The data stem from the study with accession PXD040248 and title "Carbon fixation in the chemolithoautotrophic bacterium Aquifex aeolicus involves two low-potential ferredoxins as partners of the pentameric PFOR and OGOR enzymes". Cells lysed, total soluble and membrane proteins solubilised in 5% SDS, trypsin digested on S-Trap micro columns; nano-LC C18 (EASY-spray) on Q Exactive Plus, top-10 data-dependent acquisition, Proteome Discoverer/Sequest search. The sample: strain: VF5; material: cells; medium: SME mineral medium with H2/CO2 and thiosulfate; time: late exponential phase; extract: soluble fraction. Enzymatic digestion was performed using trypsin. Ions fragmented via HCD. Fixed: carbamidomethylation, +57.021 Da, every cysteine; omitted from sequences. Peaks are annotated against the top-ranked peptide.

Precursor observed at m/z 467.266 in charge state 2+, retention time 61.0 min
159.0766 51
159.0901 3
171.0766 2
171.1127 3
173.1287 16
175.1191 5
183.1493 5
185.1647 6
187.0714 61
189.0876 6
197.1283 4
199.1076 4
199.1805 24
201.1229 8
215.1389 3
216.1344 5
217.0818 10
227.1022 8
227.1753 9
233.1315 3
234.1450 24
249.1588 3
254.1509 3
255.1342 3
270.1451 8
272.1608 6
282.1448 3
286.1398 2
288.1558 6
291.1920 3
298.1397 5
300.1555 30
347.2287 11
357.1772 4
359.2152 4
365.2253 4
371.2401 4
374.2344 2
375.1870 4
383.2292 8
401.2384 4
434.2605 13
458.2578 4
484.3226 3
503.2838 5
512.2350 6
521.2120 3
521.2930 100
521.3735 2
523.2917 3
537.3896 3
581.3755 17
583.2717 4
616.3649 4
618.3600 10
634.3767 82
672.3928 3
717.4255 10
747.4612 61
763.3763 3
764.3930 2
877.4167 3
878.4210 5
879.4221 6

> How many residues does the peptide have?
9 residues.

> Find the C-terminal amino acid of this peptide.
Lysine, i.e. K.

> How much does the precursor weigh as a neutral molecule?
Applying (m/z − 1.00728) × 2 yields 932.517 Da.

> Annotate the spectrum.
y2	234.15
y3	347.23
y4	434.26
y5	521.29
y6	634.38
y7	747.46
y7(2+)	374.23
b2	187.07
b3	300.16
y2-H2O	216.13
y5-H2O	503.28
y6-H2O	616.36
y7-H2O(2+)	365.23
b3-H2O	282.14
a2	159.08
a3	272.16
parent-H2O(2+)	458.26
int(IS-CO)	173.13
int(LI-CO)	199.18
int(IS)	201.12
int(LI)	227.18
int(ISS-H2O)	270.15
int(ISS)	288.16
int(SSLS)	375.19
int(LISS)	401.24

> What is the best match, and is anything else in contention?
1. GELISSLSK	0.99

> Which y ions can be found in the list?
y2, y3, y4, y5, y6 and y7.

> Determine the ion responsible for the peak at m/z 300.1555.
The ion b3 accounts for m/z 300.1555: the first 3 residues (GEL), charge 1+.